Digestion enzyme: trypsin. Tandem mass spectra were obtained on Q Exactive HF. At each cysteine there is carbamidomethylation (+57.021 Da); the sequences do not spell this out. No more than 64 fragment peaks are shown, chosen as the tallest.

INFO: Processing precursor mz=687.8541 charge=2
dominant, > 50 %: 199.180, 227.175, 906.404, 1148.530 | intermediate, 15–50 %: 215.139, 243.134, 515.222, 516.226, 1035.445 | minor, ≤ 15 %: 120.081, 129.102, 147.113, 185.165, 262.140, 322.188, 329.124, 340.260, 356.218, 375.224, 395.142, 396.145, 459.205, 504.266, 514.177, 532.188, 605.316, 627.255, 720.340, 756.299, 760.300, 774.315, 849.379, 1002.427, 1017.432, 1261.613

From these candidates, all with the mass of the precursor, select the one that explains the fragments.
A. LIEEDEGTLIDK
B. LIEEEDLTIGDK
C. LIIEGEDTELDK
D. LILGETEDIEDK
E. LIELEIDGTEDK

Answer: C (LIIEGEDTELDK). How many b and y ions match? 7 for A, 6 for B, 13 for C, 9 for D and 7 for E.

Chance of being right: 99%
Labelled peaks: y1 (147.113), y2 (262.140), y3 (375.224), y4 (504.266), y5 (605.316), y6 (720.340), y7 (849.379), y8 (906.404), y9 (1035.445), y10 (1148.530), y11 (1261.613), b2 (227.175), b3 (340.260), y1-H2O (129.102), y9-H2O (1017.432), a2 (199.180), int(IE-CO) (215.139), int(IE) (243.134), int(IIE) (356.218), int(DTEL) (459.205)